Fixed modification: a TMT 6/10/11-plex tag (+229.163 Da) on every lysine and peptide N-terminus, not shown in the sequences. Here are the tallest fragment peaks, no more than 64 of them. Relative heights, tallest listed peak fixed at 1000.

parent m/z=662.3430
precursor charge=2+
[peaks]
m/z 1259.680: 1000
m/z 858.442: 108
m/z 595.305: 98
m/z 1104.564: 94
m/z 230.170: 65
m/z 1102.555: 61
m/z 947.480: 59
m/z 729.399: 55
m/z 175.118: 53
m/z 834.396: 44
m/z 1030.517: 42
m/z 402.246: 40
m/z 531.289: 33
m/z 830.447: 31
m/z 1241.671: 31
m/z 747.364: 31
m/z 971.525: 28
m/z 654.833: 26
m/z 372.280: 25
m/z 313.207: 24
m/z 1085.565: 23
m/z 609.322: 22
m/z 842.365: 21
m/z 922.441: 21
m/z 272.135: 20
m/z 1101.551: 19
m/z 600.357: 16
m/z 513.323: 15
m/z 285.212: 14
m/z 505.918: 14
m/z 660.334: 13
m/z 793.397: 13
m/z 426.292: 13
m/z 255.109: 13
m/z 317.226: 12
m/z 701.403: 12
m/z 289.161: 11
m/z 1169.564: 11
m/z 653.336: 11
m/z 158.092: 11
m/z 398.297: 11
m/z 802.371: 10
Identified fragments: 175.118 y1; 289.161 y2; 402.246 y3; 531.289 y4; 660.334 y5; 747.364 y6; 834.396 y7; 947.480 y8; 793.397 b5; 922.441 b6; 158.092 y1-NH3; 272.135 y2-NH3; 426.292 b2-CH4SO; 513.323 b3-CH4SO; 600.357 b4-CH4SO; 729.399 b5-CH4SO; 858.442 b6-CH4SO; 971.525 b7-CH4SO; 1085.565 b8-CH4SO; 653.336 precursor-H2O^2+; 230.170 whole tag
Candidate: M[Oxidation]LSSEELNR
Est. probability: 99%
Share of listed intensity explained: 30% | Backbone bonds with an ion: 8 of 8 | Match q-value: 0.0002 | Protein's organism: Canis lupus

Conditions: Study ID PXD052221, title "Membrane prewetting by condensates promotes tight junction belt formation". Sample species: Canis lupus familiaris. Time-resolved APEX2 proximity proteomics of ZO-1 in MDCK-II cells after a calcium switch, to follow how tight junction composition changes during belt assembly. Samples are compared with the calcium-depleted state (time zero) using TMT10plex labelling. Recorded for this sample: strain: MDCK-II. enzyme=trypsin. Which instrument? Orbitrap Fusion Lumos.